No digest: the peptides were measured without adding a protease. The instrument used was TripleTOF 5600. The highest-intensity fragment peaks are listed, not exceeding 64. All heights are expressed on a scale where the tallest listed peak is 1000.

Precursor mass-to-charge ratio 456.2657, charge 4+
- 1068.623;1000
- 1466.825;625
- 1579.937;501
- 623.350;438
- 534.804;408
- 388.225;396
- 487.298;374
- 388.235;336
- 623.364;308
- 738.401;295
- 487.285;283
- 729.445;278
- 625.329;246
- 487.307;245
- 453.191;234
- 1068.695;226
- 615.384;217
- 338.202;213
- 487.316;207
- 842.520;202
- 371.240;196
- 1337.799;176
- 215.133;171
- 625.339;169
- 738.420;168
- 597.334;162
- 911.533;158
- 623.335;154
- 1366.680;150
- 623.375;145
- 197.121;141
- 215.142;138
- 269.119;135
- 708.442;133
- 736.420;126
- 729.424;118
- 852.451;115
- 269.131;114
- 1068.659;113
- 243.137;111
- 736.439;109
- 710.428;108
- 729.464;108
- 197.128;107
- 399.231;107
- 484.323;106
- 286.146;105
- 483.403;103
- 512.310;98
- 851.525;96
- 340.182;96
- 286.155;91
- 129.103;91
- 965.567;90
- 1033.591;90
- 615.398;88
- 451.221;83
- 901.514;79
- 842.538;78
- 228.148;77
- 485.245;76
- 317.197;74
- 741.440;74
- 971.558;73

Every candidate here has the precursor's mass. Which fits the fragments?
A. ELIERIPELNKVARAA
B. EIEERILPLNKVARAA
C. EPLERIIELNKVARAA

(A)
Match counts for b and y ions: 15 for A, 8 for B and 11 for C.

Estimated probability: 99%
Fragment matches: 215.142 [a2+], 228.148 [int. AR], 243.137 [b2+], 286.155 [int. ER], 317.197 [y3+], 338.202 [b3-H2O+], 388.235 [y4+], 399.231 [int. IER], 485.245 [b4+], 487.298 [y5+], 534.804 [y10++], 615.398 [y6+], 623.350 [b5-H2O+], 729.445 [y7+], 736.439 [b6-H2O+], 842.520 [y8+], 851.525 [b7+], 911.533 [prec++], 971.558 [y9+], 1068.623 [y10+], 1337.799 [y12+], 1466.825 [y13+], 1579.937 [y14+]